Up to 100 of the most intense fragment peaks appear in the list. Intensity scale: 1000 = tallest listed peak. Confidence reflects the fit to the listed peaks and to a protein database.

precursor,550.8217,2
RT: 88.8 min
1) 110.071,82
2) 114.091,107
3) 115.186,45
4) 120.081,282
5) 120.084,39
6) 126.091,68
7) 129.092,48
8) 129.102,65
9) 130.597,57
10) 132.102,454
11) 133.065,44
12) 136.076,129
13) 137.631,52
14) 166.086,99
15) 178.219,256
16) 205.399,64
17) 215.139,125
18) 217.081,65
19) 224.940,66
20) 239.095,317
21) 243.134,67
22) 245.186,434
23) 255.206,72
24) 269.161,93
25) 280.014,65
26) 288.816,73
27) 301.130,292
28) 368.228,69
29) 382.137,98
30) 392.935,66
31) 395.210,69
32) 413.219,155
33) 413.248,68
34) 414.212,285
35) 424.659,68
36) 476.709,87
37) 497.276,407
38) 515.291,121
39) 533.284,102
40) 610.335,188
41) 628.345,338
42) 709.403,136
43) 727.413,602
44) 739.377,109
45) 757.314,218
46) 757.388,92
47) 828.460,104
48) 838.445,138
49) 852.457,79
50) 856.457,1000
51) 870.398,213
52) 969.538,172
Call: YHITLVELL (99%)
Modified residues: none; Elemental formula: C53H85N11O14; Calculated monoisotopic mass: 1099.6277 Da; Measured neutral mass: 1099.629 Da; Order not shown by the fragments: Y1-H2, T4-L5
Matched peaks:
856.457	b7+
727.413	b6+
132.102	y1+
245.186	y2+
628.345	b5+
301.130	b2+
414.212	b3+
610.335	b5-H2O+
969.538	b8+
838.445	b7-H2O+
709.403	b6-H2O+
136.076	immonium Y
215.139	internal IT
114.091	y1-H2O+
828.460	a7+
110.071	immonium H
243.134	internal EL

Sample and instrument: The sample material stems from Homo sapiens. Recorded for this sample: extract: HLA-I bound peptides (immunoprecipitation). The samples were not digested with a protease. Data were collected with HCD fragmentation on Orbitrap Fusion Lumos.